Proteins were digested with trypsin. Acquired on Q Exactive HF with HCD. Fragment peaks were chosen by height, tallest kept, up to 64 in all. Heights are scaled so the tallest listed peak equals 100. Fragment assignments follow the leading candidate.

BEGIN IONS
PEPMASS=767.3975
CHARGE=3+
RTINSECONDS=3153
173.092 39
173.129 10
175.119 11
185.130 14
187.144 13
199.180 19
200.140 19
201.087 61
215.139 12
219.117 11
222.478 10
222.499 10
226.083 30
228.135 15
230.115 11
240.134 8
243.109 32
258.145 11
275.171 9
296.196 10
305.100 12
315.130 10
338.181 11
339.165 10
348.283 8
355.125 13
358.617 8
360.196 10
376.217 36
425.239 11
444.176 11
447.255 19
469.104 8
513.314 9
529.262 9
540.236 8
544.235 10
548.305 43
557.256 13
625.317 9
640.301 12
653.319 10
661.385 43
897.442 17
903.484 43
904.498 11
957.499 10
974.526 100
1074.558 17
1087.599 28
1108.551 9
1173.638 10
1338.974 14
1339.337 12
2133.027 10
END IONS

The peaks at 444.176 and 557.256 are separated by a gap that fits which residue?
Subtraction gives 113.080, which matches the residue mass of leucine or isoleucine (L/I) (113.084).

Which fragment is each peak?
y2: 275.171
y3: 376.217
y4: 447.255
y5: 548.305
y6: 661.385
y8: 903.484
y9: 974.526
y10: 1087.599
b2: 201.087
b4: 444.176
b5: 557.256
y2-NH3: 258.145
y9-NH3: 957.499
b5-NH3: 540.236
b6-NH3: 653.319
a2: 173.092
a5: 529.262
int. LA: 185.130
int. TI-CO: 187.144
int. NL-CO: 200.140
int. TI: 215.139
int. NL: 228.135
int. QT: 230.115
int. NQ: 243.109
int. AEN: 315.130

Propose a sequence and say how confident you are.
AEENLLAENQTIANQLTATQK, very strong, 99%